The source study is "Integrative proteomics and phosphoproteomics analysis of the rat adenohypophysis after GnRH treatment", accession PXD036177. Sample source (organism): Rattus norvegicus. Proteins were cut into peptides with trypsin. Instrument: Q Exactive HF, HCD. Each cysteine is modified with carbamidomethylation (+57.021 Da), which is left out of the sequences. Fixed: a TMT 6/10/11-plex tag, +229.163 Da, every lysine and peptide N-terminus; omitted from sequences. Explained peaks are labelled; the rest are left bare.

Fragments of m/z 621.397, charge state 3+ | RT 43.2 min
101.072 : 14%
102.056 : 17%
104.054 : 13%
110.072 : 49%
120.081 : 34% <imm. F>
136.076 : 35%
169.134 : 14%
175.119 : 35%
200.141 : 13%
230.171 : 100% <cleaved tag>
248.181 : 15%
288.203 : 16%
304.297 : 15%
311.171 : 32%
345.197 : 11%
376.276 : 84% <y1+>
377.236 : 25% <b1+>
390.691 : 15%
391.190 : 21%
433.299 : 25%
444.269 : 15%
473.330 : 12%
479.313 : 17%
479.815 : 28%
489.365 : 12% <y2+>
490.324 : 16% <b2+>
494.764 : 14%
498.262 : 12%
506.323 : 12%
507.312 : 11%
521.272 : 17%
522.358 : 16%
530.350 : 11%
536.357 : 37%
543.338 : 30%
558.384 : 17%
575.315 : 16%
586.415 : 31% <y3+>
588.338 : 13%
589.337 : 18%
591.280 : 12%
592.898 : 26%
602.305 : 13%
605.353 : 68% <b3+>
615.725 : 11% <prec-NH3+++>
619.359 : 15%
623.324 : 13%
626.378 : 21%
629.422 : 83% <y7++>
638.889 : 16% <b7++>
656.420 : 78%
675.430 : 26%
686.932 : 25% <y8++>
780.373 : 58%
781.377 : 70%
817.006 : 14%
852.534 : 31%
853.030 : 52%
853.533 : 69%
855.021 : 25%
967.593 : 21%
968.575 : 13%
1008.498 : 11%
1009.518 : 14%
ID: FIN[Deamidated]SINKPLK
ID confidence: 99%
Modified residues: deamidation on N3
Formula: C79[13C]12H151N16[15N]3O21
Matched intensity: 29%
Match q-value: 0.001
From protein: Phosphodiesterase (Pde8a, Q76KC6)
Protein's organism: Rattus norvegicus
Measured neutral mass: 1861.169 Da
Order not fixed by the main ion series: S4-K7